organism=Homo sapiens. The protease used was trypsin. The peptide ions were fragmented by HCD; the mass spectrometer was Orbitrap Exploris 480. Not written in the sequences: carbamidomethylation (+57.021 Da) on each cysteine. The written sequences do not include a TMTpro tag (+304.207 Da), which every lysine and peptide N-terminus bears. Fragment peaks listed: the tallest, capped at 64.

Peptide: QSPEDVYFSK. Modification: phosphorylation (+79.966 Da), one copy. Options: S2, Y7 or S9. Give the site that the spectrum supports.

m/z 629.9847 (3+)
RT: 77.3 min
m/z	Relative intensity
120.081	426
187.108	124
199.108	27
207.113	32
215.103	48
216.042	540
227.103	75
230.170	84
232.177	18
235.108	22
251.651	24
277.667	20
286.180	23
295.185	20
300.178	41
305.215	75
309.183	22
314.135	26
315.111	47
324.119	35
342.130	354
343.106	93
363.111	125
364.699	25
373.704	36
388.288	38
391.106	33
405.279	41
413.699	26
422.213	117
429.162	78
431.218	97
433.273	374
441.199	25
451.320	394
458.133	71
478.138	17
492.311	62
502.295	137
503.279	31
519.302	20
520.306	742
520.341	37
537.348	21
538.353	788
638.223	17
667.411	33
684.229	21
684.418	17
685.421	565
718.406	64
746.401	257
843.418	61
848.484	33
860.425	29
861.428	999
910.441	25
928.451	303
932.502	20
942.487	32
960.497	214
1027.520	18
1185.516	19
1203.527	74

Modified at Y7: QSPEDVY[Phospho]FSK. When tested against y(2) at 538.353, y(3) at 685.421 and b(7) at 1203.527, the placement at Y7 holds and the placement at S9 does not. The fragment evidence, b(2) at 520.306, b(5) at 861.428 and y(4) at 928.451, agrees with Y7 but not with S2.

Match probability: 99%
Annotated peaks: 451.320 = y(1), 538.353 = y(2), 685.421 = y(3), 928.451 = y(4), 1027.520 = y(5), 433.273 = b(1), 520.306 = b(2), 746.401 = b(4), 861.428 = b(5), 960.497 = b(6), 1203.527 = b(7), 520.341 = y(2)-H2O, 667.411 = y(3)-H2O, 910.441 = y(4)-H2O, 502.295 = b(2)-H2O, 503.279 = b(2)-NH3, 843.418 = b(5)-H2O, 942.487 = b(6)-H2O, 1185.516 = b(7)-H2O, 405.279 = a(1), 492.311 = a(2), 718.406 = a(4), 932.502 = a(6), 187.108 = internal DV-CO, 199.108 = internal PE-CO, 207.113 = internal FS-CO, 215.103 = internal DV, 227.103 = internal PE, 235.108 = internal FS, 314.135 = internal SPE, 315.111 = internal VY[Phospho]-CO, 324.119 = internal PED-H2O, 342.130 = internal PED, 343.106 = internal VY[Phospho], 363.111 = internal Y[Phospho]F-CO, 391.106 = internal Y[Phospho]F, 429.162 = internal SPED, 441.199 = internal PEDV, 458.133 = internal DVY[Phospho], 478.138 = internal Y[Phospho]FS, 684.229 = internal PEDVY[Phospho], 120.081 = immonium F, 216.042 = immonium Y(ph), 305.215 = intact tag